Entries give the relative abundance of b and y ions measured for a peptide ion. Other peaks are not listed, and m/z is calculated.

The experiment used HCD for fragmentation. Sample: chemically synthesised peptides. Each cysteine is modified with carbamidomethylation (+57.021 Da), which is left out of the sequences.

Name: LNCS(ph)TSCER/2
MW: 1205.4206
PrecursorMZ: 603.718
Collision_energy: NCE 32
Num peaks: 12
175.119 56 y_1
228.134 83 b_2
304.162 30 y_2
388.165 22 b_3
464.192 56 y_3
490.154 92 y_7 2+
547.176 47 y_8 2+
551.224 100 y_4
652.272 73 y_5
819.270 39 y_6
979.301 39 y_7
1093.344 21 y_8

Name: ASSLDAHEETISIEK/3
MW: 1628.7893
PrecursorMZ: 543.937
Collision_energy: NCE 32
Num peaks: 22
147.113 19 y_1
159.076 33 b_2
246.108 1 b_3
276.155 21 y_2
295.181 2 y_5 2+
389.239 8 y_3
476.271 22 y_4
543.277 35 y_9 2+
578.796 31 y_10 2+
589.356 6 y_5
636.309 67 y_11 2+
690.403 9 y_6
692.851 39 y_12 2+
736.367 100 y_13 2+
779.883 46 y_14 2+
811.358 1 b_8
819.446 12 y_7
940.401 1 b_9
948.488 25 y_8
1085.547 12 y_9
1156.584 4 y_10
1271.611 5 y_11

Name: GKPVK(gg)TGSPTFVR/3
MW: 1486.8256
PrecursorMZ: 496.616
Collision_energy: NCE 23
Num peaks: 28
175.119 2 y_1
186.124 37 b_2
274.187 1 y_2
310.182 33 y_5 2+
312.695 4 b_5 2+
353.698 5 y_6 2+
363.219 5 b_6 2+
382.245 5 b_4
391.730 3 b_7 2+
421.256 6 y_3
432.732 2 y_8 2+
435.246 28 b_8 2+
483.772 2 b_9 2+
522.303 6 y_4
534.296 2 b_10 2+
553.801 8 y_9 2+
603.336 2 y_10 2+
607.830 1 b_11 2+
619.356 43 y_5
624.383 3 b_5
651.862 100 y_11 2+
706.388 8 y_6
725.430 2 b_6
763.410 10 y_7
782.452 3 b_7
864.457 6 y_8
869.484 14 b_8
1106.595 1 y_9

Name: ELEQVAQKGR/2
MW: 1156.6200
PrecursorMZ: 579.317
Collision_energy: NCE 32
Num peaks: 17
175.119 6 y_1
232.140 22 y_2
243.134 24 b_2
329.703 3 y_6 2+
360.235 17 y_3
372.177 8 b_3
393.733 15 y_7 2+
458.254 32 y_8 2+
488.294 23 y_4
500.235 9 b_4
514.796 20 y_9 2+
559.331 100 y_5
599.304 6 b_5
658.399 57 y_6
670.341 2 b_6
786.458 46 y_7
915.501 46 y_8